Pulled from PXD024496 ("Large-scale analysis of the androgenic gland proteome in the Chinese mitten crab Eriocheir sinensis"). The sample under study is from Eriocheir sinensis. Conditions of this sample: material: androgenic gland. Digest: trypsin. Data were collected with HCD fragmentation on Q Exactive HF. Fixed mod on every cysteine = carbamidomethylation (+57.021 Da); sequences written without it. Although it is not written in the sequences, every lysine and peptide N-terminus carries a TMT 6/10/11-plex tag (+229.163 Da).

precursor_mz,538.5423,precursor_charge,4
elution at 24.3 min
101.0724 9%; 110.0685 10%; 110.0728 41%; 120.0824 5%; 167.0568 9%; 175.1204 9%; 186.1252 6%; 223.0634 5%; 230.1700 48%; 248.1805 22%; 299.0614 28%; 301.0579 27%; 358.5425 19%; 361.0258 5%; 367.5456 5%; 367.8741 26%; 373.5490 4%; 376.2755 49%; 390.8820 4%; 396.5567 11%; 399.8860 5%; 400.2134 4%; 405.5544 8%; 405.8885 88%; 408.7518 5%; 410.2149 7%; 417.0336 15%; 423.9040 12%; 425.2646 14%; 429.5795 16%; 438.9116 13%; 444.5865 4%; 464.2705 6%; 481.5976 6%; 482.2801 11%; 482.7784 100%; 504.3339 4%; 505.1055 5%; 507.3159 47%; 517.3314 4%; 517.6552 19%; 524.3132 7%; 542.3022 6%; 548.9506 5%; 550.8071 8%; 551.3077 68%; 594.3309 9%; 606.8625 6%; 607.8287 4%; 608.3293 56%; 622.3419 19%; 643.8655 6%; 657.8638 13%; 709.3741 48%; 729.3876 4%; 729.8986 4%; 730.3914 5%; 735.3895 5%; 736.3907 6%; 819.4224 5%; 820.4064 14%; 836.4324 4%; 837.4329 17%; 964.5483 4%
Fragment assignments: 376.2755 y1 | 507.3159 y2 | 622.3419 y3 | 709.3741 y4 | 837.4329 y5 | 425.2646 b3++ | 964.5483 b4 | 482.7784 b4++ | 551.3077 b5++ | 367.8741 b5+++ | 608.3293 b6++ | 405.8885 b6+++ | 657.8638 b7++ | 438.9116 b7+++ | 481.5976 b8+++ | 548.9506 b10+++ | 819.4224 y5-H2O | 820.4064 y5-NH3 | 410.2149 y5-H2O++ | 542.3022 b5-H2O++ | 110.0728 imm. H | 120.0824 imm. F | 230.1700 intact tag
Suggested sequence: KFN(deam)DHNVQSDMK [confident, 98%]
Error: +0.1 ppm | Explained intensity: 66% | Cleavages seen: 9 of 11 | Protein match: Heat shock 70 kDa protein cognate 4 (HSP70, B5AMI7) | Location: 77-88 | Precursor neutral mass: 2150.140 Da | Residues whose order the peaks leave open: K1-N3